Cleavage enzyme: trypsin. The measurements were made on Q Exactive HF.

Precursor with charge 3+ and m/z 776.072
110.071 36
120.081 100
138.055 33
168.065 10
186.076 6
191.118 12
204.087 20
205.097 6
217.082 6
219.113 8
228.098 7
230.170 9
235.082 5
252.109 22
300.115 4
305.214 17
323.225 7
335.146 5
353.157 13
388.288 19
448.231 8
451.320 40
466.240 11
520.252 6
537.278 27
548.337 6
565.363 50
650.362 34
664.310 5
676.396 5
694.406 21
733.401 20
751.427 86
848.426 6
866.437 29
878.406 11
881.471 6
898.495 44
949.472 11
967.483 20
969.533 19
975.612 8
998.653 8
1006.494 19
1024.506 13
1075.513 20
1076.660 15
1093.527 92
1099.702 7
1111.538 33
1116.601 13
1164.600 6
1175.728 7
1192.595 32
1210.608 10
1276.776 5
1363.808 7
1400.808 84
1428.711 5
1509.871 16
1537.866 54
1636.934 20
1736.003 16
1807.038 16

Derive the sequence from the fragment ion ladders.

The precursor ion at m/z 776.072 carries charge 3+, so its neutral mass is 2325.194 Da.

Start at 19.018 (water plus a proton) and follow the y series from the C-terminus:
y1 451.320: +432.302 = K(+304.21)
y2 565.363: +114.043 = N
y3 694.406: +129.043 = E
y4 751.427: +57.021 = G
y5 898.495: +147.068 = F
y6 969.533: +71.038 = A
y7 1116.601: +147.068 = F
How far from the last y ion to MH+? 1209.60 = an open gap

b series, N-terminal end first, starting from the mass of a proton (1.007):
b2 252.109: +251.102 = a gap that could be H + N
b3 353.157: +101.048 = T
b4 466.240: +113.083 = L/I
b5 537.278: +71.038 = A
b6 650.362: +113.084 = L/I
b8 866.437: +216.075 = a gap that could be D + T, or E + S
b9 967.483: +101.046 = T
b10 1024.506: +57.023 = G
b11 1111.538: +87.032 = S
b12 1210.608: +99.070 = V
b14 1428.711: +218.103 = a gap that could be A + F

Putting the steps together: (251.102 Da)TLAL(216.075 Da)TGSVFAFGENK[TMTpro]. This is not a full sequence. L = Leu or Ile.

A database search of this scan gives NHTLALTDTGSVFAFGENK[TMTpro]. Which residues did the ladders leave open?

The gap of 251.102 is NH, calculated 251.102.
The gap of 216.075 is TD, calculated 216.075.
Its calculated mass is 2325.193 Da, and the precursor gives 2325.194.

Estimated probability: 99%
Explained peaks:
  120.081 Imm-F
  1093.527 b11-18
  751.427 y4
  565.363 y2
  898.495 y5
  451.320 y1
  110.071 Imm-H
  650.362 b6
  1111.538 b11
  1192.595 b12-18
  866.437 b8
  537.278 b5
  252.109 b2
  694.406 y3
  967.483 b9
  733.401 b7-18
  969.533 y6
  1006.494 b10-18
  305.214 tag ion
  1024.506 b10
  353.157 b3
  1116.601 y7
  191.118 FA-28 internal
  949.472 b9-18
  466.240 b4
  1210.608 b12
  219.113 FA internal
  448.231 b4-18
  881.471 y5-17
  520.252 b5-17
  548.337 y2-17
  848.426 b8-18
  205.097 FG internal
  217.082 TD internal
  335.146 b3-18
  235.082 b2-17
  1428.711 b14
  676.396 y3-18